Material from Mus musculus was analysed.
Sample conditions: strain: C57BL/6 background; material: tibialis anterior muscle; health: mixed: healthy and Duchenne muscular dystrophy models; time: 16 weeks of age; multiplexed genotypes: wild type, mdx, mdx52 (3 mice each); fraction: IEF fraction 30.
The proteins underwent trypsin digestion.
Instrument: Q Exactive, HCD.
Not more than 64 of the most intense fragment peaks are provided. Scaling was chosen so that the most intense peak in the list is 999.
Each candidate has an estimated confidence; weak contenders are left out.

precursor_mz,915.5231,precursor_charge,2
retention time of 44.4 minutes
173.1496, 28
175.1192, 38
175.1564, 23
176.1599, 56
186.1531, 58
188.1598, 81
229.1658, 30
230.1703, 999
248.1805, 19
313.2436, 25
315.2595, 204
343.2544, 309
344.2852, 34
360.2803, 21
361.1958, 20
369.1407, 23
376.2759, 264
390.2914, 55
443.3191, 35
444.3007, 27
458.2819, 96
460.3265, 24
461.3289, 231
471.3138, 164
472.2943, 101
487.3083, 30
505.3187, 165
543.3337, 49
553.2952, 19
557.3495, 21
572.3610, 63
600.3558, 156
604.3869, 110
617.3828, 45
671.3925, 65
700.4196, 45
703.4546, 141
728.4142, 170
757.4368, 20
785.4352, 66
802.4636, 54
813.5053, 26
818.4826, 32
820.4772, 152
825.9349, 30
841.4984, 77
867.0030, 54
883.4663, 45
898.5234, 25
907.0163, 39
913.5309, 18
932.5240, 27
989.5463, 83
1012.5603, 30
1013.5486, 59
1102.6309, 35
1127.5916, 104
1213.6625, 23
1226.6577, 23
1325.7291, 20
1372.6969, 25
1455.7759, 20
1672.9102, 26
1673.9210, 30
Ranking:
  [TMT6plex]-LQEQLGNDVVEK[TMT6plex], probability 99%
Chemical formula: C74[13C]8H138N18[15N]2O26 | Theoretical neutral mass: 1829.0300 Da | Bond coverage: 11 of 11 | Organism: Mus musculus | Observed mass: 1829.032 Da | Order taken from the database: none
Identified fragments: 376.2759 = y1, 505.3187 = y2, 604.3869 = y3, 703.4546 = y4, 818.4826 = y5, 932.5240 = y6, 989.5463 = y7, 1102.6309 = y8, 343.2544 = b1, 471.3138 = b2, 600.3558 = b3, 728.4142 = b4, 841.4984 = b5, 898.5234 = b6, 1012.5603 = b7, 1127.5916 = b8, 1226.6577 = b9, 1325.7291 = b10, 487.3083 = y2-H2O, 1213.6625 = y9-NH3, 315.2595 = a1, 443.3191 = a2, 572.3610 = a3, 700.4196 = a4, 813.5053 = a5, 907.0163 = precursor-NH3++, 230.1703 = intact tag